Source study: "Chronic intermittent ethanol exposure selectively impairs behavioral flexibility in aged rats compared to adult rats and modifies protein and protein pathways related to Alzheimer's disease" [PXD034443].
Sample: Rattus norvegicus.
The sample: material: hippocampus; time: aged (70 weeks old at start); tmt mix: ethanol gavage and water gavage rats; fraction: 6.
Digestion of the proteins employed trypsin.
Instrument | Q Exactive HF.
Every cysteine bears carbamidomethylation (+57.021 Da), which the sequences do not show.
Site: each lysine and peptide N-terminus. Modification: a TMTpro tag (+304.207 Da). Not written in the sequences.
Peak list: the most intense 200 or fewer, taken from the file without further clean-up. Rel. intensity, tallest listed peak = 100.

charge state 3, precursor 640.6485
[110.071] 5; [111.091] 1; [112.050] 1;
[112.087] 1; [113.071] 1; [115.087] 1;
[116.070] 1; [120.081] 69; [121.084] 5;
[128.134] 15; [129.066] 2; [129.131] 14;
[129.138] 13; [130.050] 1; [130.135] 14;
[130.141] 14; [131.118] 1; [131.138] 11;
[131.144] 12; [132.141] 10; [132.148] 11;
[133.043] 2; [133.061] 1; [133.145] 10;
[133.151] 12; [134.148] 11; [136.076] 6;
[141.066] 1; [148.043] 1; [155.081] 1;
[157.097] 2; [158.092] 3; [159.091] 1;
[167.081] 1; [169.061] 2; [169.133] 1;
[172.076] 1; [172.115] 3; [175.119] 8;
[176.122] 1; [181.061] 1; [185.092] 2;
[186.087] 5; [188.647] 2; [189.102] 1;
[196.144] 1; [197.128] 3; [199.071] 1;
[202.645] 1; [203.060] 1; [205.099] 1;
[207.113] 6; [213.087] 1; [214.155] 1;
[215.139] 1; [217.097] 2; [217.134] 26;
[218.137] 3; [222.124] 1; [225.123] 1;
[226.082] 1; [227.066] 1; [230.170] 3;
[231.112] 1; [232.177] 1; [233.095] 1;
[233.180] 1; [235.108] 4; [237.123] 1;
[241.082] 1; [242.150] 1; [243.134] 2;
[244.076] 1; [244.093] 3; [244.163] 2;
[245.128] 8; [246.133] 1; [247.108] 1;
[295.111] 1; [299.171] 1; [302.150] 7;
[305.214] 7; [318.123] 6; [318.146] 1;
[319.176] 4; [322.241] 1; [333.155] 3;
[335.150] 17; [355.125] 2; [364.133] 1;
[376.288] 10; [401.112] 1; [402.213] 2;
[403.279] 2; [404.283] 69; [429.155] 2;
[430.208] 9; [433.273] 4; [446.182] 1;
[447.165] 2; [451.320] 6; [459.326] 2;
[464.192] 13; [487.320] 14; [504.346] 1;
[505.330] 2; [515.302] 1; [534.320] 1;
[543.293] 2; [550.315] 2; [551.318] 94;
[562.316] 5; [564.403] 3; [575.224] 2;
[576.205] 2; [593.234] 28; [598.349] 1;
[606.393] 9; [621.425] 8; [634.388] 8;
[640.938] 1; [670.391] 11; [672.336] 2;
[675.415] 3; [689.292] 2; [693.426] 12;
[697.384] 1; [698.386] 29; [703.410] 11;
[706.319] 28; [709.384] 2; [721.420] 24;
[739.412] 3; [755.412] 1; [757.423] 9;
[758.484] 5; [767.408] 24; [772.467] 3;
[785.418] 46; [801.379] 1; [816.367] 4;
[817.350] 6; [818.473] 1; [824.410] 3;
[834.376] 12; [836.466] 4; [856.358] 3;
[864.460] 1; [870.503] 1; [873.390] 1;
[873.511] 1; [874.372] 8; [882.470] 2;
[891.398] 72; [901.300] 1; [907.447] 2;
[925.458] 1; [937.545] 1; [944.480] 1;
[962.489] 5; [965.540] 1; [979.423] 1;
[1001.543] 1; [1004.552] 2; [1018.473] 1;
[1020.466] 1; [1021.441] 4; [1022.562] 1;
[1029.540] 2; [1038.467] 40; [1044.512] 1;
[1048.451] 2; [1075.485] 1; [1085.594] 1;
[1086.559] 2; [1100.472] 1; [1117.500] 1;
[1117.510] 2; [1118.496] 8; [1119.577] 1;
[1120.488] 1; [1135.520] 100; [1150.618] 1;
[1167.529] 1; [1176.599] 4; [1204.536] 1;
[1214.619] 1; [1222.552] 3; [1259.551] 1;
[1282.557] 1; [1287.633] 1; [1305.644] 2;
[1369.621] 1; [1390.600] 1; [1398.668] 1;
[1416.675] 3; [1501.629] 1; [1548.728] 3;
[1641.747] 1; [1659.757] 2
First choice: VM[Oxidation]FSPFGQIEECR
ID confidence: 99%
Molecular formula: C78[13C]7H131N19[15N]2O25S2
Mass error: -0.3 ppm
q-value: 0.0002
Organism: Rattus norvegicus
Neutral mass: 1918.924 Da
Stretches of unproven order: none
Ion assignments:
112.087 Imm-R-17
120.081 Imm-F
121.084 Imm-F isotope
128.134 reporter
129.131 reporter
129.138 reporter
130.135 reporter
130.141 reporter
131.138 reporter
131.144 reporter
132.141 reporter
132.148 reporter
133.043 Imm-C(cam)
133.145 reporter
133.151 reporter
134.148 reporter
157.097 SP-28 internal
158.092 y1-17
167.081 SP-18 internal
175.119 y1
176.122 y1 isotope
185.092 SP internal
186.087 GQ internal
205.099 FG internal
207.113 FS-28 internal
214.155 QI-28 internal
215.139 IE-28 internal
217.097 FS-18 internal
217.134 PF-28 internal
218.137 PF-28 internal isotope
225.123 IE-18 internal
235.108 FS internal
242.150 QI internal
243.134 IE internal
245.128 PF internal
246.133 PF internal isotope
295.111 M[Oxidation]F internal
299.171 GQI internal
302.150 PFG internal
305.214 cleaved tag
318.123 y2-17
333.155 FGQ internal
335.150 y2
376.288 a1
404.283 b1
430.208 PFGQ internal
446.182 y3-18
447.165 y3-17
464.192 y3
487.320 b2-64
543.293 PFGQI internal
551.318 b2
575.224 y4-18
576.205 y4-17
593.234 y4
634.388 b3-64
670.391 a3
672.336 PFGQIE internal
689.292 y5-17
698.386 b3
706.319 y5
721.420 b4-64
757.423 a4
767.408 b4-18
785.418 b4
816.367 y6-18
817.350 y6-17
818.473 b5-64
834.376 y6
864.460 b5-18
873.390 y7-18
874.372 y7-17
882.470 b5
891.398 y7
965.540 b6-64
1001.543 a6
1021.441 y8-17
1022.562 b7-64
1029.540 b6
1038.467 y8
1086.559 b7
1117.510 y9-18
1118.496 y9-17
1135.520 y9
1150.618 b8-64
1204.536 y10-18
1214.619 b8
1222.552 y10
1369.621 y11